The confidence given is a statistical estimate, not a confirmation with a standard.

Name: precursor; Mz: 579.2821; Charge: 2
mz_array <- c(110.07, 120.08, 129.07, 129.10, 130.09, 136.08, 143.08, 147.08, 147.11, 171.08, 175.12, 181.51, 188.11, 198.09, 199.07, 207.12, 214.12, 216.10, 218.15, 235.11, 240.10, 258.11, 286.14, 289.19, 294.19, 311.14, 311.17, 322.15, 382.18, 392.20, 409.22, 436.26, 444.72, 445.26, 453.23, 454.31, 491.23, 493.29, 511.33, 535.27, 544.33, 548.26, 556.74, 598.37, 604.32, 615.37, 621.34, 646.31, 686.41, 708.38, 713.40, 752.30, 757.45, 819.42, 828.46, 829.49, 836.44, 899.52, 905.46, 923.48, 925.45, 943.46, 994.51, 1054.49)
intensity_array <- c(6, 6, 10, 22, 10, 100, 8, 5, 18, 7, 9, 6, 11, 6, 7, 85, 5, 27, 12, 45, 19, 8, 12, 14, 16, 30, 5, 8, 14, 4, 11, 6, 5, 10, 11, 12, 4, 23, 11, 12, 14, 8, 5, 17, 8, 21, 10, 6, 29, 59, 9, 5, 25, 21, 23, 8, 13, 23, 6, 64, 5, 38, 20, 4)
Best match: YASQSQGFAAK [99%]
PTMs: none | Theoretical neutral mass: 1156.5513 Da | Intensity explained: 57% | Cleavages seen: 10 of 10 | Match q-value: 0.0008 | Measured neutral mass: 1156.550 Da | Order taken from the database: none
Peaks accounted for: imm F at 120.08, y1-H2O+ at 129.10, y1-NH3+ at 130.09, imm Y at 136.08, internal-AA at 143.08, y1+ at 147.11, internal-SQ-CO at 188.11, internal-SQ-H2O at 198.09, a2+ at 207.12, internal-SQ at 216.10, y2+ at 218.15, b2+ at 235.11, y3+ at 289.19, y6++ at 311.17, b3+ at 322.15, y4+ at 436.26, y9-H2O++ at 453.23, y5+ at 493.29, y6-NH3+ at 604.32, y6+ at 621.34, y7+ at 708.38, y8-NH3+ at 819.42, y8+ at 836.44, y9-H2O+ at 905.46, y9+ at 923.48, y10+ at 994.51

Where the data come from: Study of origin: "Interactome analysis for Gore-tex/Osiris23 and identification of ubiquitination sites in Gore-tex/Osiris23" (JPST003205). Organism: Drosophila melanogaster. Proteins were digested with trypsin.